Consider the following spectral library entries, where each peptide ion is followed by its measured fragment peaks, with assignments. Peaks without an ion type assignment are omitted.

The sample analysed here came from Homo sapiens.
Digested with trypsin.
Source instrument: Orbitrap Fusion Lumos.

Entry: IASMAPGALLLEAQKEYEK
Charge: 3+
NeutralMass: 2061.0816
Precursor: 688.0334
mz & RelativeIntensity & assignment \\
157.133 & 36 & a2 \\
185.128 & 36 & b2 \\
191.084 & 14 & internal SM-CO \\
215.139 & 16 & internal LE-CO \\
219.080 & 12 & internal SM \\
226.118 & 25 & internal APG \\
243.133 & 6 & internal LE \\
254.149 & 13 & b3-H2O \\
272.105 & 19 & internal ASM-H2O \\
272.160 & 27 & b3 \\
276.155 & 6 & y2 \\
290.117 & 14 & internal ASM \\
339.203 & 23 & internal PGAL \\
361.153 & 8 & internal ASMA \\
439.222 & 6 & y3 \\
452.286 & 18 & internal PGALL \\
565.369 & 7 & internal PGALLL \\
568.260 & 14 & y4 \\
696.350 & 9 & y5 \\
794.932 & 100 & y14²⁺ \\
824.418 & 6 & y6 \\
830.448 & 30 & y15²⁺ \\
895.452 & 19 & y7 \\
939.487 & 14 & y17²⁺ \\
939.988 & 17 & y17²⁺ isotope \\
1024.494 & 30 & y8 \\
1137.577 & 42 & y9 \\
1250.659 & 31 & y10 \\
1363.730 & 14 & y11 \\
1588.846 & 24 & y14 \\
Estimated probability: 0.99